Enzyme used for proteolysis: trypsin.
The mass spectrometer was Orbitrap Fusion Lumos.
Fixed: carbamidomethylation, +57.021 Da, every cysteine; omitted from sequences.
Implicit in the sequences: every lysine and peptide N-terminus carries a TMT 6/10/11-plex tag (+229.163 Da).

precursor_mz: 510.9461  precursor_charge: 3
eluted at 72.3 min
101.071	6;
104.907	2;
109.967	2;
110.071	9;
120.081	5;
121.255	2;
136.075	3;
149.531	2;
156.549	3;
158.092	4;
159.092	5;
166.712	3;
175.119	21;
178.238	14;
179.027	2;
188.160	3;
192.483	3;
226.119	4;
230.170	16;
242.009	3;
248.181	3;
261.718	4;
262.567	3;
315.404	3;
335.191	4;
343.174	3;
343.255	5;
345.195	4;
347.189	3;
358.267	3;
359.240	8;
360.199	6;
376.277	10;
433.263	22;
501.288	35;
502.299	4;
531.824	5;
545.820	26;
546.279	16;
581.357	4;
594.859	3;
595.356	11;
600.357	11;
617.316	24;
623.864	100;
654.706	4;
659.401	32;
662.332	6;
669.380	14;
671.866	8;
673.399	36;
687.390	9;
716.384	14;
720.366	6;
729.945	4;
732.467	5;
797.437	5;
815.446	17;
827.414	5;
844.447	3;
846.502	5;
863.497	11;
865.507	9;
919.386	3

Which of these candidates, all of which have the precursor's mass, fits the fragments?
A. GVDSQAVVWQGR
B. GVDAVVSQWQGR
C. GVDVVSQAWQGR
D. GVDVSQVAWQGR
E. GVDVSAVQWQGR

Choose D, GVDVSQVAWQGR.

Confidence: near certain
Fragment matches: immonium Q 101.071 | y1-17 158.092 | immonium W 159.092 | y1 175.119 | tag ion 230.170 | y3-17 343.174 | a2 358.267 | y3 360.199 | b3 501.288 | y4 546.279 | b4 600.357 | y5 617.316 | b5-18 669.380 | b5 687.390 | y6 716.384 | b6-18 797.437 | b6 815.446 | y7-17 827.414 | y7 844.447